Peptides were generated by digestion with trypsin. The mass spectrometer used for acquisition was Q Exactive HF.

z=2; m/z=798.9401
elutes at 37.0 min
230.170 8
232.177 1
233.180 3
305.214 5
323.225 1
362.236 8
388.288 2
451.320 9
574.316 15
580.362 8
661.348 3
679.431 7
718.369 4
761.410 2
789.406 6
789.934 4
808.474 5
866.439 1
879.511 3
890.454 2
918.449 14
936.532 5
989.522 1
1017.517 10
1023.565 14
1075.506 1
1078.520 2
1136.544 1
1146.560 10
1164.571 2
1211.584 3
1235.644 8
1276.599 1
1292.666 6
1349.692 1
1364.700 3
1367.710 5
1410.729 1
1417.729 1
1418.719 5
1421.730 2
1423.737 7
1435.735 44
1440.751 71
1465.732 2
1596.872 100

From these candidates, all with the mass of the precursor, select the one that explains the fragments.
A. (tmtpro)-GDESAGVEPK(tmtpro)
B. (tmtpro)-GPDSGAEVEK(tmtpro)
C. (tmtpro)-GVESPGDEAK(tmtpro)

Pick B, (tmtpro)-GPDSGAEVEK(tmtpro). Matched b and y ions per candidate: 4 for A, 16 for B and 5 for C.

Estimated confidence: secure
Peak assignments:
305.214  cleaved tag
362.236  b1
451.320  y1
574.316  b3
580.362  y2
661.348  b4
679.431  y3
718.369  b5
761.410  a6
789.406  b6
789.934  precursor-18^2
808.474  y4
879.511  y5
890.454  a7
918.449  b7
936.532  y6
989.522  a8
1017.517  b8
1023.565  y7
1146.560  b9
1235.644  y9
1596.872  precursor